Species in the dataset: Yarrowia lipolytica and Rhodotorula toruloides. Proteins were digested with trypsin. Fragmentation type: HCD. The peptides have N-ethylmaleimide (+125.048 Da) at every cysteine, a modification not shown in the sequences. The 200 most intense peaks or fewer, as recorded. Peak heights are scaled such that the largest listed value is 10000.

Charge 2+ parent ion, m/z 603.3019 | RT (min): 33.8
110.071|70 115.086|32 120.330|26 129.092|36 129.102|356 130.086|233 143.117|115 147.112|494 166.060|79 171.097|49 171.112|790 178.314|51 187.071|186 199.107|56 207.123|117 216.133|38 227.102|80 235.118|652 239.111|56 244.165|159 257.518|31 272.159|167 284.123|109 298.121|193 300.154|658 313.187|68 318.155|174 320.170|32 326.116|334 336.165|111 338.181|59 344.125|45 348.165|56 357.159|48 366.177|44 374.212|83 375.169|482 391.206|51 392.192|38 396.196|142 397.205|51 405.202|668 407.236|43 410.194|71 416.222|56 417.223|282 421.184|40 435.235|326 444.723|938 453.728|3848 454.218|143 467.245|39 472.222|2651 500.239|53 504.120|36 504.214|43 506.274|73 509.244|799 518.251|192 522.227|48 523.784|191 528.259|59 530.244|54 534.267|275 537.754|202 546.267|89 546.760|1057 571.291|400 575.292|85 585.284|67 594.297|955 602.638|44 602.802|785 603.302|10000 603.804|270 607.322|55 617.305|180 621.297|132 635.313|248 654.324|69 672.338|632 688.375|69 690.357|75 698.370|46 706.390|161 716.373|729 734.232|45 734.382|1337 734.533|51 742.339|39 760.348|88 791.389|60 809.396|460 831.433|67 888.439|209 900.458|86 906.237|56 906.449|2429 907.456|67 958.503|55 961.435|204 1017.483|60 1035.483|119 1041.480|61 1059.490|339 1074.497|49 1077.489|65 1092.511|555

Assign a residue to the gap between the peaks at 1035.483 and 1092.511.
Observed 57.028, residue mass 57.021, matched to glycine (G).

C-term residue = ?
Lysine, K.

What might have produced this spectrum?
LGEPHTVPCK (0.99)

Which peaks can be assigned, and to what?
  147.11 y1+
  375.17 y2+
  472.22 y3+
  571.29 y4+
  672.34 y5+
  809.40 y6+
  405.20 y6++
  906.45 y7+
  453.73 y7++
  1035.48 y8+
  518.25 y8++
  1092.51 y9+
  546.76 y9++
  171.11 b2+
  300.15 b3+
  397.21 b4+
  534.27 b5+
  635.31 b6+
  734.38 b7+
  831.43 b8+
  416.22 b8++
  1059.49 b9+
  530.24 b9++
  129.10 y1-H2O+
  130.09 y1-NH3+
  357.16 y2-H2O+
  654.32 y5-H2O+
  791.39 y6-H2O+
  396.20 y6-H2O++
  888.44 y7-H2O+
  444.72 y7-H2O++
  1017.48 y8-H2O+
  509.24 y8-H2O++
  1074.50 y9-H2O+
  537.75 y9-H2O++
  617.31 b6-H2O+
  716.37 b7-H2O+
  1041.48 b9-H2O+
  143.12 a2+
  272.16 a3+
  506.27 a5+
  607.32 a6+
  706.39 a7+
  594.30 prec-H2O++
  603.30 prec++
  187.07 internal GE
  199.11 internal EP-CO
  207.12 internal PH-CO
  227.10 internal EP
  235.12 internal PH
  284.12 internal GEP
  298.12 internal PC-CO
  318.16 internal PHT-H2O
  320.17 internal HTV-H2O
  326.12 internal PC
  336.17 internal PHT
  338.18 internal HTV
  421.18 internal GEPH
  435.24 internal PHTV
  760.35 internal PHTVPC
  110.07 imm(H)
  603.80 prec++ isotope
  907.46 y7+ isotope

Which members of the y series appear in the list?
y1, y2, y3, y4, y5, y6, y7, y8 and y9.

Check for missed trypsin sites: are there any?
Count: 0.

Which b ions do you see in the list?
b2, b3, b4, b5, b6, b7, b8 and b9.